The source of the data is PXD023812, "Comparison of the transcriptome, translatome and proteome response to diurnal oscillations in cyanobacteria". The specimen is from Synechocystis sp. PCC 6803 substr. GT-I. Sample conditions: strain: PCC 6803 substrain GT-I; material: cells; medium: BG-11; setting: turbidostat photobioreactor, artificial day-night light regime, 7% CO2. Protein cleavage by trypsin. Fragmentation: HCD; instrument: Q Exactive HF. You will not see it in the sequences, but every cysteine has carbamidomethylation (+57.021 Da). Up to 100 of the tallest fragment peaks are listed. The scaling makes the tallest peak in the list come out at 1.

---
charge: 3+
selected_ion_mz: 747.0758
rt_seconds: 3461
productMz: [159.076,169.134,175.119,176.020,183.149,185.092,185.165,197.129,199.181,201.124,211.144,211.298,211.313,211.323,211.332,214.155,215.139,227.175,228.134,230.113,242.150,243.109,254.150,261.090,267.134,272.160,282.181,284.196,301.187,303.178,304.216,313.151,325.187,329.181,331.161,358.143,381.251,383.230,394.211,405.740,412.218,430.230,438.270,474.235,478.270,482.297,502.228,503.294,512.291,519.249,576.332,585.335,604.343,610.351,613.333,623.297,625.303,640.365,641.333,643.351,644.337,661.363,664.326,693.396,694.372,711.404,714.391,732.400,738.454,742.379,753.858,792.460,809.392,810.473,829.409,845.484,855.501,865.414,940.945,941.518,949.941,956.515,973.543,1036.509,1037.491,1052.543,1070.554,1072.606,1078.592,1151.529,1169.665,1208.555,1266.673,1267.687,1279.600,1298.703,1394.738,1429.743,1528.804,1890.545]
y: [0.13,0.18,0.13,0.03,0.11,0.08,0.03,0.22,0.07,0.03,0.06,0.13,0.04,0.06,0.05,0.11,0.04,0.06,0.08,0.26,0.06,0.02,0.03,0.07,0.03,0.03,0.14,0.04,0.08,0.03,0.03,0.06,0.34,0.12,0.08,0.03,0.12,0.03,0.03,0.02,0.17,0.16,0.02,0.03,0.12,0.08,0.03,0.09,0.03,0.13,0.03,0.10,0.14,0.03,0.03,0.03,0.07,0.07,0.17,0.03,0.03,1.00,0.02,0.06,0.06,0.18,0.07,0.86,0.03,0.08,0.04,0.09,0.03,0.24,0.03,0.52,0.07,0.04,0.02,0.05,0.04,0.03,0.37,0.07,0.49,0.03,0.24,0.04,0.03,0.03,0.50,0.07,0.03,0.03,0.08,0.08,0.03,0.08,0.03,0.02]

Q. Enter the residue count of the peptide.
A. 22 residues.

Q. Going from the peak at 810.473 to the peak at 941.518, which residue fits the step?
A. It works out to 131.045, which fits methionine (M) (residue mass 131.040).

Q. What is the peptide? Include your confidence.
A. TGAVTPLAVMEPVQLAGTTVQR (99%)

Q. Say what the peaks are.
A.
b2	159.076
internal PV-CO	169.134
y1	175.119
internal PL-CO	183.149
internal PV	197.129
internal VT	201.124
internal PL	211.144
internal QL-CO	214.155
internal VQ	228.134
b3	230.113
internal QL	242.150
internal AVT-H2O	254.150
internal ME	261.090
internal AVT	272.160
internal PLA	282.181
internal LAV	284.196
a4	301.187
y2	303.178
internal PVQ	325.187
b4	329.181
internal AGTT	331.161
internal MEP	358.143
internal PLAV	381.251
internal TPLA	383.230
b5-H2O	412.218
b5	430.230
internal PVQL	438.270
y9-H2O++	478.270
y4	503.294
internal PLAVM	512.291
y11-H2O++	576.332
y11++	585.335
y5	604.343
b7	640.365
internal PLAVME	641.333
y6-H2O	643.351
y6-NH3	644.337
y6	661.363
b8-H2O	693.396
b8	711.404
y7-H2O	714.391
y7	732.400
b9-H2O	792.460
b9	810.473
y8	845.484
b10	941.518
y9-NH3	956.515
y9	973.543
b11-H2O	1052.543
b11	1070.554
y10	1072.606
y11	1169.665
b13	1266.673
y12	1298.703
b14	1394.738
y13	1429.743
y14	1528.804

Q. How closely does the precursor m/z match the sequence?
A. m/z (calc) = 747.0753; error = +0.6 ppm.

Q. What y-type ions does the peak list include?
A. y1, y2, y4, y5, y6, y7, y8, y9, y10, y11, y12, y13 and y14.

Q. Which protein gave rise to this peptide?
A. DNA ligase (ligA, P72588), residues 333 to 354.

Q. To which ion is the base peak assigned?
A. m/z 661.363 represents y6, namely the last 6 residues (GTTVQR), charge 1+.